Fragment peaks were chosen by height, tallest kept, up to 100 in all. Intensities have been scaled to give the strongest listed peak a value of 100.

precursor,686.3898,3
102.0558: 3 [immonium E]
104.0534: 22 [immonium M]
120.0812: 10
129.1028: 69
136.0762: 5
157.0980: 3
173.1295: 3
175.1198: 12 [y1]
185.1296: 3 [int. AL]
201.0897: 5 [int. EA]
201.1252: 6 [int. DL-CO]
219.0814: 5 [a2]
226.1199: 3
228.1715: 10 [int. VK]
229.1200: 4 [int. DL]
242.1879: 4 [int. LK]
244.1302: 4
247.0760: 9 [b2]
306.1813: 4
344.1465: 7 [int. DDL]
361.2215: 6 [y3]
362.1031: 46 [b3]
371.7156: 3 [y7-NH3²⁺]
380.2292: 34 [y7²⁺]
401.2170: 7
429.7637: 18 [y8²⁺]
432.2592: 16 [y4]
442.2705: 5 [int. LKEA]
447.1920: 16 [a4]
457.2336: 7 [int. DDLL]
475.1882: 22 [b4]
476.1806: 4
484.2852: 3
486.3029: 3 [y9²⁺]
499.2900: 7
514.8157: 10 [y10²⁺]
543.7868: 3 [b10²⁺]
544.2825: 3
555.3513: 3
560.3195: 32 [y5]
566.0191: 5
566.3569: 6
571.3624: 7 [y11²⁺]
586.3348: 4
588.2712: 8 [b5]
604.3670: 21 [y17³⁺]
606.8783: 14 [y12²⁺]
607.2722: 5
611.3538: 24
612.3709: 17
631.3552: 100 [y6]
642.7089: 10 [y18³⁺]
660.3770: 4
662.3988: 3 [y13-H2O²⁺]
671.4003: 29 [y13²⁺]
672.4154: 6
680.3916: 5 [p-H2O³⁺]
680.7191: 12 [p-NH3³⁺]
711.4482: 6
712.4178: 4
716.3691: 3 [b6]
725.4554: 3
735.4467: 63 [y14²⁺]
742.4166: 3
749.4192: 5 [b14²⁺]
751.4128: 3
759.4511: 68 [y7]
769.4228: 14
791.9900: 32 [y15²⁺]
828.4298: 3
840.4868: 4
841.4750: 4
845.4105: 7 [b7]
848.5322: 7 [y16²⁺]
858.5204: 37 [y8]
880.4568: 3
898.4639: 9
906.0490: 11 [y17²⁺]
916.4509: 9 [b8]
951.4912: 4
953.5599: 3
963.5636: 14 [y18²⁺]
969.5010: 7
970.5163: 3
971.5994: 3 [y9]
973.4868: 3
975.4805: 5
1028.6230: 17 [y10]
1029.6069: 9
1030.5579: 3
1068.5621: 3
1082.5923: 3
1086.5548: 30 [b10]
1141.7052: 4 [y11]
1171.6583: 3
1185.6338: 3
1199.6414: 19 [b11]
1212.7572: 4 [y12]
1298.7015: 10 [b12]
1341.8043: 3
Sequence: MDDLLKEALGIVKAQASVR
Match confidence: very strong
Runners-up: -
PTMs: none
Theoretical neutral mass: 2056.1351 Da
Explained intensity: 74%
Bonds covered: 17 of 18
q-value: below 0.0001
Protein's organism: Nitratidesulfovibrio vulgaris

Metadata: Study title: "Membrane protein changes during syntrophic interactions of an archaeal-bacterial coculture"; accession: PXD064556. Species in the dataset: Nitratidesulfovibrio vulgaris str. Hildenborough and Methanococcus maripaludis S2. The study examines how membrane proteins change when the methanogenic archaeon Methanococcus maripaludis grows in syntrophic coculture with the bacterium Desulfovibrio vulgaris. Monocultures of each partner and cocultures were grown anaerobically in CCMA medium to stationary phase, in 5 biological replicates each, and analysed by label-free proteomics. Sample details: material: whole cells; medium: CCMA medium, anaerobic, 37 °C; time: stationary phase. The protein sample was treated with trypsin for digestion. Instrument: Orbitrap Exploris 480, HCD.